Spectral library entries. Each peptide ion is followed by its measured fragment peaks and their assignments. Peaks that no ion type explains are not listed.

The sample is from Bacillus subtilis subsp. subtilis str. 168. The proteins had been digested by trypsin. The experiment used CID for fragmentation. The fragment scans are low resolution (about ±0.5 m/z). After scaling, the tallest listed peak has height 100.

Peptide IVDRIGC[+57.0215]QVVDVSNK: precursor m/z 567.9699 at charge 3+
185.19	3	a2
213.13	3	b2
348.14	4	y3
447.18	10	y4
471.76	24	b8(2+)
484.42	5	b4
512.54	12	b9-H2O(2+)
521.29	40	b9(2+)
524.48	10	y14-H2O(3+) or y9(2+)
544.44	9	y10-H2O(2+) or y5-H2O
597.44	6	b5
661.33	61	y6
662.47	5	y6 isotope
745.51	100	y13(2+)
760.44	10	y7
794.97	16	y14(2+)
942.48	10	b8
1041.59	7	b9
Conf.: high, 99%

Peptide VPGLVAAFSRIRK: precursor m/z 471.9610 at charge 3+
260.16	8	b6-H2O(2+)
439.03	100	y12(3+) or y7(2+)
524.38	10	y9(2+)
609.54	43	y11(2+)
658.08	26	y12(2+)
Conf.: high, 99%

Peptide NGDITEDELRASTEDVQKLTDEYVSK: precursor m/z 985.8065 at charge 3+
400.14	11	b4
496.23	10	y4
625.33	58	y5
626.42	22	y5 isotope
655.43	25	y11(2+)
740.46	19	y6
841.40	77	y7
842.47	15	y7 isotope
853.08	11	y22(3+)
890.55	31	y23(3+)
907.19	10	y16(2+)
928.62	26	b17-H2O(2+)
936.44	16	y8-H2O
954.49	87	y8
955.61	48	y8 isotope
1001.63	10	b18(2+)
1041.55	16	y18(2+)
1058.20	24	b19(2+)
1082.57	39	y9
1083.65	33	y9 isotope
1106.27	32	y19(2+)
1163.84	40	y20(2+)
1166.29	100	b21(2+)
1193.64	21	y10-NH3
1194.56	16	y10-NH3 isotope
1210.69	32	y10
1211.88	15	y10 isotope
1214.58	25	b11
1215.71	11	b11 isotope
1228.22	25	y21(2+)
1230.88	38	b22(2+)
1278.95	84	y22(2+)
1335.45	33	y23(2+)
1361.88	22	b24(2+)
1405.20	11	b25(2+)
1531.74	19	b14
1532.72	10	b14 isotope
1646.74	38	b15
1647.71	21	b15 isotope
1745.83	44	b16
1873.98	12	b17
1874.87	16	b17 isotope
Conf.: high, 99%

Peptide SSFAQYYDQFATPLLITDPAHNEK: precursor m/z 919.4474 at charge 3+
393.24	4	b4
521.26	3	b5
674.66	10	y12(2+)
684.41	5	b6
695.42	16	y6
696.39	8	y6 isotope
760.76	18	y14(2+)
782.88	8	y20-H2O(3+)
834.30	21	y15(2+)
861.67	12	y22(3+)
889.36	11	y16-H2O(2+) or y16-NH3(2+)
898.27	36	y16(2+)
911.30	4	y8
955.82	30	y17(2+)
1037.40	85	y18(2+)
1090.59	5	b9
1118.92	100	y19(2+)
1174.07	15	y20-NH3(2+) or y20-H2O(2+)
1182.91	33	y20(2+)
1218.34	19	y21(2+)
1347.71	9	y12
1348.82	6	y12 isotope
Conf.: high, 99%